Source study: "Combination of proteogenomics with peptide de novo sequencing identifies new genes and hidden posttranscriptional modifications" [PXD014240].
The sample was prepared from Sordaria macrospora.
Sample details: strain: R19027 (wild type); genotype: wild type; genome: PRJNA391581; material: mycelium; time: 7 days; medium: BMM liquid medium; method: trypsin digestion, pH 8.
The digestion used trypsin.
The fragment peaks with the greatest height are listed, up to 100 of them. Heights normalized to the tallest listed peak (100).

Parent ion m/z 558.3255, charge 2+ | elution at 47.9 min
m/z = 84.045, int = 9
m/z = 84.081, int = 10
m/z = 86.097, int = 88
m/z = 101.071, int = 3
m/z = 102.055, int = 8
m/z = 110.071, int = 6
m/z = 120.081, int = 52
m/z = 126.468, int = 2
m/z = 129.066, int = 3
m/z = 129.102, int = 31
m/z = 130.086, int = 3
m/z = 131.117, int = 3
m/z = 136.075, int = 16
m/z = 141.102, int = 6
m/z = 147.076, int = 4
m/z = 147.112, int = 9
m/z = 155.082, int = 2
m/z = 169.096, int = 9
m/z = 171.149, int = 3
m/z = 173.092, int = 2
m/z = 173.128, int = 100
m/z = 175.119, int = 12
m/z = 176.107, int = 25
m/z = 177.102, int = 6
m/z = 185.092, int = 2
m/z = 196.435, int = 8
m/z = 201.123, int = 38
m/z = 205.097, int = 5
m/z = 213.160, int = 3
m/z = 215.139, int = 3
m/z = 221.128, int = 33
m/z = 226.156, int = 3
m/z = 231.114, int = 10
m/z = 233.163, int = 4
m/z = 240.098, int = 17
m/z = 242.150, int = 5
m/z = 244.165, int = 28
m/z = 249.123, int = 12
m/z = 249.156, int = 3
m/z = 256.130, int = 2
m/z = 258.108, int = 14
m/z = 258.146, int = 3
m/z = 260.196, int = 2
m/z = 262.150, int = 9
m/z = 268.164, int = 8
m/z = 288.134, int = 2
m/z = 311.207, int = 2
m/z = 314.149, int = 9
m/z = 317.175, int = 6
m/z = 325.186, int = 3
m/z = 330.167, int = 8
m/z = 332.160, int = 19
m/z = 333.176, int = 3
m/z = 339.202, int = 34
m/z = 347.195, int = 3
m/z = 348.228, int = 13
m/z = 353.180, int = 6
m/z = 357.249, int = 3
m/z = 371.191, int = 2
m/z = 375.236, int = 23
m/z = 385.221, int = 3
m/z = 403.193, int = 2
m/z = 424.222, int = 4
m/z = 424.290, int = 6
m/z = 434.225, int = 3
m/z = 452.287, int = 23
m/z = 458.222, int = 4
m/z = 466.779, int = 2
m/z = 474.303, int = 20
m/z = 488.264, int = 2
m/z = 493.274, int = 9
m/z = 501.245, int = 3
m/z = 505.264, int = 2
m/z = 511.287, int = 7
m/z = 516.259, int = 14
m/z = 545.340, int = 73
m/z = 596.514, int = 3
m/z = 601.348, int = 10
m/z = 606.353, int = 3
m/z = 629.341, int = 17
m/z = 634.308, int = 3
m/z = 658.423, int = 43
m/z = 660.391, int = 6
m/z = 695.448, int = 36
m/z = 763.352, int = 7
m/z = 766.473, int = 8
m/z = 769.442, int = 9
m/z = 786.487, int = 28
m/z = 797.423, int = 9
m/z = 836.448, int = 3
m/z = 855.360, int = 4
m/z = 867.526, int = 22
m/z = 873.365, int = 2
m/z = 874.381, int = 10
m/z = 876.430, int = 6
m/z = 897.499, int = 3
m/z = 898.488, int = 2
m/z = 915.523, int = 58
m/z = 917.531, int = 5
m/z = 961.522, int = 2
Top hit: SIEQIAVLSR (prob. 0.99)
Precursor error: +1.6 ppm
Matched intensity: 47%
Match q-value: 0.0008
From protein: Vps53 N-terminal domain-containing protein (SMACR_00408, A0A8S8ZRI7)
Location: 167-176
Protein's organism: Sordaria macrospora
Identified fragments:
| m/z | ion |
|---|---|
| 84.045 | immonium E-H2O |
| 86.097 | immonium L/I |
| 101.071 | immonium Q |
| 102.055 | immonium E |
| 173.128 | a2 |
| 175.119 | y1 |
| 201.123 | b2 |
| 213.160 | internal VL |
| 240.098 | internal EQ-H2O |
| 242.150 | internal QI |
| 258.108 | internal EQ |
| 262.150 | y2 |
| 330.167 | b3 |
| 353.180 | internal IEQ-H2O |
| 371.191 | internal IEQ |
| 375.236 | y3 |
| 458.222 | b4 |
| 474.303 | y4 |
| 545.340 | y5 |
| 658.423 | y6 |
| 786.487 | y7 |
| 897.499 | y8-H2O |
| 898.488 | y8-NH3 |
| 915.523 | y8 |
Likely interfering peptide: RVEMIPALEEATGEK, charge 3, m/z 558.29; its peaks: y1 147.112, y3 333.176, b3 385.221, y4 434.225, y5 505.264, b4 516.259, b5 629.341, y6 634.308, y8 876.430